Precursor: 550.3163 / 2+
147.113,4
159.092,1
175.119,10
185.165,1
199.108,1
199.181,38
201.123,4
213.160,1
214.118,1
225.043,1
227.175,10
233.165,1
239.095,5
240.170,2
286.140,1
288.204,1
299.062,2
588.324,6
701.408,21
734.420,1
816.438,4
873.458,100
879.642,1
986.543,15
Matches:
  LLGDINWLR	near certain
Formula: C51H82N14O13
Calculated monoisotopic mass: 1098.6186 Da
Precursor error: -0.5 ppm
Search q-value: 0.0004
Assigned peaks:
873.458 y7
199.181 a2
701.408 y5
986.543 y8
175.119 y1
227.175 b2
588.324 y4
816.438 y6
288.204 y2
159.092 imm(W)
286.140 internal LGD

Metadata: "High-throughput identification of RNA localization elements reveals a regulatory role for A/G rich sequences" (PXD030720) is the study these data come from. Taxonomy: Mus musculus. Conditions of this sample: material: RNA pull-down eluate from differentiated neuronal cell lysate; extract: desthiobiotinylated RNA affinity purification. Digestion enzyme: trypsin. Which instrument? Q Exactive HF. These are deconvoluted peaks, so an ion of higher charge, the precursor included, can appear at its 1+ m/z.